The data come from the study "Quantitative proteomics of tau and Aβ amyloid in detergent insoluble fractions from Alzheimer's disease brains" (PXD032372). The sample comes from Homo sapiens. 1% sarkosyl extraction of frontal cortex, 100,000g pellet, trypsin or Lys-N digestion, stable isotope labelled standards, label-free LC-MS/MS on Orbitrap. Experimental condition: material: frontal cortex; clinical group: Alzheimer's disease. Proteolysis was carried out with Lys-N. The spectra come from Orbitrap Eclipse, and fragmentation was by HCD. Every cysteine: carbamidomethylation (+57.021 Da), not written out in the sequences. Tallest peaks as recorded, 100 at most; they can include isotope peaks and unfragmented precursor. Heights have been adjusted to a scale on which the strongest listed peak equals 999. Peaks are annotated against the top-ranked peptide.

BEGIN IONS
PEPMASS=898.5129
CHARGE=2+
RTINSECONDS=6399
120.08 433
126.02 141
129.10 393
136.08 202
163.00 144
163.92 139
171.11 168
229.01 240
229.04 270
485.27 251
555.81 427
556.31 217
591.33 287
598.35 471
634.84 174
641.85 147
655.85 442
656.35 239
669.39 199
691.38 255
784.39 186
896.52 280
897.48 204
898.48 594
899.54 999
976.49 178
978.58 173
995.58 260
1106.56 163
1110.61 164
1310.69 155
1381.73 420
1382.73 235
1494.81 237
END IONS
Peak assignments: 171.11 = internal VA, 485.27 = b5, 555.81 = b12^2, 556.31 = b12^2 iso1, 591.33 = b13^2, 598.35 = b6, 655.85 = b14^2, 656.35 = b14^2 iso1, 669.39 = b7, 691.38 = b15^2, 896.52 = b10, 978.58 = b11-17, 995.58 = b11, 1110.61 = b12, 1310.69 = b14, 1381.73 = b15, 1382.73 = b15 iso1, 1494.81 = b16
Rank 1: KDVAAIAGGLVDAEALVAL
Conf.: 99%
Modifications: none
Elemental formula: C80H138N20O26
Monoisotopic mass: 1795.0091 Da
Share of listed intensity explained: 51%
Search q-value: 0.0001
Protein's organism: Homo sapiens
Order not shown by the fragments: K1-A5, G8-L10, V17-L19